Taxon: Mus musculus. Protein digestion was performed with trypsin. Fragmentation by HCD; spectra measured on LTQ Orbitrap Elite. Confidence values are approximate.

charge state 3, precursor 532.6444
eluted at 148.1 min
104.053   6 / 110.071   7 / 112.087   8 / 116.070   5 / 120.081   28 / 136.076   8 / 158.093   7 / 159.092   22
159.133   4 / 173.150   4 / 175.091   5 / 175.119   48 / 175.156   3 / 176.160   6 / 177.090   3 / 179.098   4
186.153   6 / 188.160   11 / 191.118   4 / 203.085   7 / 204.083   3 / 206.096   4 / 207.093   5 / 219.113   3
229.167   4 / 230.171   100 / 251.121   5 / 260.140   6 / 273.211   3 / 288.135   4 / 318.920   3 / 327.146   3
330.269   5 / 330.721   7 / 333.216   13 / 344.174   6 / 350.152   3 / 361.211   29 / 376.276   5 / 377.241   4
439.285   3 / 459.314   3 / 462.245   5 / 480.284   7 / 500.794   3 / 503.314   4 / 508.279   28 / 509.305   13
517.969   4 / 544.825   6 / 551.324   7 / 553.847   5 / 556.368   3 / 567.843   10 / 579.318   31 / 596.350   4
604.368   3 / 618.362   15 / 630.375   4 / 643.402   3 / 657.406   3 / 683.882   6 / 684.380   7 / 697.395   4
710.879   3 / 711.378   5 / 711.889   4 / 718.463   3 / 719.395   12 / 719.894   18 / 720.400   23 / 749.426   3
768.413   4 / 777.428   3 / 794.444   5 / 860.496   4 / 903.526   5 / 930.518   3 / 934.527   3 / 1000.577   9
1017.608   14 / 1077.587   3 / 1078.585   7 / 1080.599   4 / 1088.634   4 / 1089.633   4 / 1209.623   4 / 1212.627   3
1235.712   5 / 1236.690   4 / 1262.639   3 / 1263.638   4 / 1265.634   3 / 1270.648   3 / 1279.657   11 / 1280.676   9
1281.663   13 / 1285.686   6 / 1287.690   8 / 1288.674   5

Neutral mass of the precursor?
It comes to 1594.911 Da, via (m/z − 1.00728) × 3.

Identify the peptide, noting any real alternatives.
(tmt)-MFAPTK(tmt)TWR (confidence 99%)

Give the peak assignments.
[(104.05, "M immonium"), (112.09, "R-NH3 immonium"), (120.08, "F immonium"), (158.09, "y1-NH3"), (159.09, "W immonium"), (175.12, "y1"), (230.17, "tag ion"), (333.22, "a1"), (344.17, "y2-NH3"), (361.21, "b1"), (462.25, "y3"), (480.28, "a2"), (500.79, "y6-NH3²⁺"), (508.28, "b2"), (509.31, "y6²⁺"), (544.83, "y7²⁺"), (551.32, "a3"), (556.37, "int. PTK(tmt)"), (567.84, "b6²⁺"), (579.32, "b3"), (618.36, "b7²⁺"), (749.43, "a5"), (777.43, "b5"), (903.53, "y5-NH3"), (1000.58, "y6-NH3"), (1017.61, "y6"), (1088.63, "y7"), (1089.63, "y7 M+1"), (1235.71, "b7")]